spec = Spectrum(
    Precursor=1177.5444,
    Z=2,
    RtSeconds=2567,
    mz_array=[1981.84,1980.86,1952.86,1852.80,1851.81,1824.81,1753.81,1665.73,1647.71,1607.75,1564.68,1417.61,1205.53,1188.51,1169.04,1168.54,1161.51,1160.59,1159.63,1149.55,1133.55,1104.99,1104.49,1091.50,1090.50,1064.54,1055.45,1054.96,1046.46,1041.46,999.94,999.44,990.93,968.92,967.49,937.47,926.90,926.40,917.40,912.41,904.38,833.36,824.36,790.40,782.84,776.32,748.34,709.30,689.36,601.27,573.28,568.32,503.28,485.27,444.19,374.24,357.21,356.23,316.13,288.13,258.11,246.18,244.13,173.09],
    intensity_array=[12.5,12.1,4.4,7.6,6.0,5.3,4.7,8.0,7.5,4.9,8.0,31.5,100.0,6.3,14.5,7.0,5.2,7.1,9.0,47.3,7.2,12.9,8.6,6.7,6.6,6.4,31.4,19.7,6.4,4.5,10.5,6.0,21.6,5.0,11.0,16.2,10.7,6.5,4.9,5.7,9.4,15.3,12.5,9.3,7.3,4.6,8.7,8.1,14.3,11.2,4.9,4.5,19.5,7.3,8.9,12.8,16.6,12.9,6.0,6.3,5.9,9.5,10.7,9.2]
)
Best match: TAAYGHFGREDPDFTWEQVK
ID confidence: 99%
Calculated monoisotopic mass: 2353.0764 Da | Explained intensity: 82% | Cleavages seen: 13 of 19 | Source protein: S-adenosylmethionine synthase (PHATRDRAFT_bd913, B7S466) | Neutral mass: 2353.074 Da | Order taken from the database: T1-A2, Y4-H6, G8-E10, P12-D13
Peak annotations: 1205.53: b11; 1149.55: y9; 1417.61: b13; 1055.45: b18++ 13C; 990.93: b17++; 1054.96: b18++; 503.28: y4; 357.21: y3-NH3; 937.47: y7; 833.36: b15++; 1169.04: prec-NH3++; 689.36: y5; 356.23: y3-H2O; 1104.99: b19++ 13C; 374.24: y3; 824.36: b15-H2O++; 601.27: b6; 926.90: b16++ 13C; 244.13: b3; 246.18: y2; 790.40: y6; 173.09: b2; 444.19: WEQ internal; 748.34: b7; 1104.49: b19++; 709.30: b13++; 1564.68: b14; 1665.73: b15; 1852.80: b16 13C; 1647.71: b15-H2O; 485.27: y4-H2O; 782.84: b14++; 1168.54: prec-H2O++; 1091.50: y18++; 1090.50: b10; 926.40: b16++; 1188.51: b11-NH3; 288.13: TW internal; 1851.81: b16; 316.13: WE internal; 258.11: EQ internal; 917.40: b16-H2O++; 573.28: a6; 1753.81: y14; 776.32: PDFTWE internal

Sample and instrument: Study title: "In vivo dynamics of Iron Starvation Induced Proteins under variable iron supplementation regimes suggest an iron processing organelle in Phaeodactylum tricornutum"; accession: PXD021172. The biological source of the sample is Phaeodactylum tricornutum. Sample details: material: cells. Digestion of the proteins employed trypsin. What were the spectra measured on? Q Exactive Plus.